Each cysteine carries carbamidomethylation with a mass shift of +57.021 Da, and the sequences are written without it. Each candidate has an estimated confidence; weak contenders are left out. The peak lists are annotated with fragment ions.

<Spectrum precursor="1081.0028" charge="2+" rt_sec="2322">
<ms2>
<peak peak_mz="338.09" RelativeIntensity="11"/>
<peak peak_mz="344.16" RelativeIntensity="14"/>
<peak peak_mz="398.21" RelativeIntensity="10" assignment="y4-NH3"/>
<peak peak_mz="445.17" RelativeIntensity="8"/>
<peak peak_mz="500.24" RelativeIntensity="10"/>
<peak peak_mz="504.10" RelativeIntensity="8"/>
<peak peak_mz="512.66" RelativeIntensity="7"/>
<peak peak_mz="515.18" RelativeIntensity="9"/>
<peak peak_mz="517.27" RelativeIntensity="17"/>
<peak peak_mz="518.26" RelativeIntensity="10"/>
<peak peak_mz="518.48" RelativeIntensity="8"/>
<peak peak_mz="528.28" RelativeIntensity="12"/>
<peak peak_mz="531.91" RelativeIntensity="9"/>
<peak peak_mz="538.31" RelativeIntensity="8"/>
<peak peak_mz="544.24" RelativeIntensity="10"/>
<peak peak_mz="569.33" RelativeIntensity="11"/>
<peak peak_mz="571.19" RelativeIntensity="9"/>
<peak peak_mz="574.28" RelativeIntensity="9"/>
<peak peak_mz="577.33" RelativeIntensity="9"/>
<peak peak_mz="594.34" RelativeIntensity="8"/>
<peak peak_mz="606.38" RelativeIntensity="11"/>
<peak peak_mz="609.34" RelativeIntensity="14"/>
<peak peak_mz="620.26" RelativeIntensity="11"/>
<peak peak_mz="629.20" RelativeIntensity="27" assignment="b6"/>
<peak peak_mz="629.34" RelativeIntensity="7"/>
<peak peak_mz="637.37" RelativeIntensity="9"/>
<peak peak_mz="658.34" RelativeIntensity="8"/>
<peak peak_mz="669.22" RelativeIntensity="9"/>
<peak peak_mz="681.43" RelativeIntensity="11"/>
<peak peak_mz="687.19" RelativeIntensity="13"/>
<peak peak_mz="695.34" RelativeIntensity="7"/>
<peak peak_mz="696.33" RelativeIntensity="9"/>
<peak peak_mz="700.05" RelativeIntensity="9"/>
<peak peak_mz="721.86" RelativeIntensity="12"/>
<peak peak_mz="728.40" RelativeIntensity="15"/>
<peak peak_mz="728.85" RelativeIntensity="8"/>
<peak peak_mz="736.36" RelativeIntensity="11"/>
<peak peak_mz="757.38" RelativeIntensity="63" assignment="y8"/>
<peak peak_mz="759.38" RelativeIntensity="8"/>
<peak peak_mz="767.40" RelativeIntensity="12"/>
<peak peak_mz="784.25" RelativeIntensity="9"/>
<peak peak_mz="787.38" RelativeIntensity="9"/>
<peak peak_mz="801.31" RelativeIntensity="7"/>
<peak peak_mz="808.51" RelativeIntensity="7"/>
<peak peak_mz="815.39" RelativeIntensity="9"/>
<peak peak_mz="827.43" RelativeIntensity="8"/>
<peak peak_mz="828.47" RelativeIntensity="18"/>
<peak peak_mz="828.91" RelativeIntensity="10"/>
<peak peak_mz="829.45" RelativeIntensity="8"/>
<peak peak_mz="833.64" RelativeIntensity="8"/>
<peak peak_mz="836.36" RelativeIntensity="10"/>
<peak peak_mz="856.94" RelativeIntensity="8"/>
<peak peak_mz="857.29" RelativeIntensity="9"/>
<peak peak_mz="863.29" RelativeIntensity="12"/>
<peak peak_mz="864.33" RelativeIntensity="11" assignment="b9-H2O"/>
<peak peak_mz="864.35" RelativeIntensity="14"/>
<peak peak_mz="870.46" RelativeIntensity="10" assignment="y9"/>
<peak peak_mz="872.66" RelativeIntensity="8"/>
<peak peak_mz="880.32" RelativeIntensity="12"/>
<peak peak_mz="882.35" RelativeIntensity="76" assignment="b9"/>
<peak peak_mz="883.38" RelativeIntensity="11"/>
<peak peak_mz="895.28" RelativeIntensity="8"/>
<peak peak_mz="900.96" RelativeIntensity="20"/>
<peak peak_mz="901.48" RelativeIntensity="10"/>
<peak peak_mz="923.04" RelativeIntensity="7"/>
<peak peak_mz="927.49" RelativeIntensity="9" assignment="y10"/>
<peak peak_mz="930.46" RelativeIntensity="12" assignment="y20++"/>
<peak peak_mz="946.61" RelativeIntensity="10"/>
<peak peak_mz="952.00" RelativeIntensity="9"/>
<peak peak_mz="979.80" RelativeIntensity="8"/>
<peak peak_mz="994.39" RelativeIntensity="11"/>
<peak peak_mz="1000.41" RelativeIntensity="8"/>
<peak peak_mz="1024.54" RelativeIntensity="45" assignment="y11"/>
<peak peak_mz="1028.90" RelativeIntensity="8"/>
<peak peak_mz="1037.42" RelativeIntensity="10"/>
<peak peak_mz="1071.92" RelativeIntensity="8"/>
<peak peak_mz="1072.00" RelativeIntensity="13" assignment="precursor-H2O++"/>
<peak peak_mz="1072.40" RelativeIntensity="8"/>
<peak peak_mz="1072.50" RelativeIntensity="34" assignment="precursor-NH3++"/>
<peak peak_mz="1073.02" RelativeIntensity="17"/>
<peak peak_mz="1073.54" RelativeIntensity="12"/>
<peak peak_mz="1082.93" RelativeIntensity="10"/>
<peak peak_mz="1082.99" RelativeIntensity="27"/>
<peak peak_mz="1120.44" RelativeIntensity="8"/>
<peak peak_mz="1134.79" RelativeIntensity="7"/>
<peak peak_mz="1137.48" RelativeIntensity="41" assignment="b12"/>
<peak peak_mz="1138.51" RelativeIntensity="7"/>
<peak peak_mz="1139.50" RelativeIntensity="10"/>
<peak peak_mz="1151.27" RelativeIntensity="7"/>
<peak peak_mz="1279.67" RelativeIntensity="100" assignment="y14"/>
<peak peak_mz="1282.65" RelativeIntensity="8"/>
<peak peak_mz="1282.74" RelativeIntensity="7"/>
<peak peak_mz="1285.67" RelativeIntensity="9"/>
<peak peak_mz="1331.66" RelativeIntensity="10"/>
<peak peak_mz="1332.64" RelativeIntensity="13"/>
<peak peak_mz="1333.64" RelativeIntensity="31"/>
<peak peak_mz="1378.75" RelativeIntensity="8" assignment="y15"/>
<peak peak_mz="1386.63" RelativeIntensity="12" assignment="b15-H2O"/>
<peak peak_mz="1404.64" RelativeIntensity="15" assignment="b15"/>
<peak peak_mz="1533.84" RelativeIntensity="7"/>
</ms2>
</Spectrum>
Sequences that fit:
  ADDPDDGPVPGTPGLPGSTGNPK: high, 90%
PTMs: none; Bonds covered: 8 of 22; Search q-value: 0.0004; Protein's organism: Homo sapiens; Termini: one end was not made by the enzyme; Order taken from the database: A1-D3, P4-D6, G7-P8, P10-T12, P16-K23

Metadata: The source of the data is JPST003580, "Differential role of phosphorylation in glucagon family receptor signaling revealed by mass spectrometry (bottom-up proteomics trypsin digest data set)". The biological material was derived from Homo sapiens. Conditions of this sample: strain: FreeStyle 293-F; material: cells; treatment: glucagon (1-29); dose: 1 µM; time: 10 min. Digestion of the proteins employed trypsin.